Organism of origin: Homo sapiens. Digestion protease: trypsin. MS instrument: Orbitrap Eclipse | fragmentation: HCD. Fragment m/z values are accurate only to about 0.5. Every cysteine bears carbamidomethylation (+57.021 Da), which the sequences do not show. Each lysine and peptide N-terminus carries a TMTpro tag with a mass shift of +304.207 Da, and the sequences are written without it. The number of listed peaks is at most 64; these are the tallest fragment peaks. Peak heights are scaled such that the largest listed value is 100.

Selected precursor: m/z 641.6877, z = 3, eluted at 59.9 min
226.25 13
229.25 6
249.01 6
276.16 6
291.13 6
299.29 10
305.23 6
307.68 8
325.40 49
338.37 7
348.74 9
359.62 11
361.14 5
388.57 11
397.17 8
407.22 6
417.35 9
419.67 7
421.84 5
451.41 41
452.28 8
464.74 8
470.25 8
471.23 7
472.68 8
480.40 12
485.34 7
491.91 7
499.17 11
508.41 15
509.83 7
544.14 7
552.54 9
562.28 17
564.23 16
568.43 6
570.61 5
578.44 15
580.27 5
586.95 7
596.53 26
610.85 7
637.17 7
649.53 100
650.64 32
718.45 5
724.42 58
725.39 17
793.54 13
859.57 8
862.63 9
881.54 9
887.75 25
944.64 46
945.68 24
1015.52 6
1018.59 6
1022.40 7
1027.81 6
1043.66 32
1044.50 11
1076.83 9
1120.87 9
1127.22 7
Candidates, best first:
#1 GFSQYGVSGSPTK (high)
Theoretical neutral mass: 1922.0395 Da
Precursor mass error: +0.9 ppm
Bond coverage: 8 of 12
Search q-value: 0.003
Protein match: GATOR2 complex protein MIOS (MIOS, Q9NXC5)
Protein positions: 757-769
Organism: Homo sapiens
Identified fragments: 451.41: y1, 226.25: y1(2+), 552.54: y2, 649.53: y3, 325.40: y3(2+), 793.54: y5, 596.53: b3, 724.42: b4, 944.64: b6, 1043.66: b7, 718.45: y4-H2O, 862.63: y6-H2O, 578.44: b3-H2O, 568.43: a3, 859.57: a5, 452.28: y1 isotope, 650.64: y3 isotope, 725.39: b4 isotope, 945.68: b6 isotope, 1044.50: b7 isotope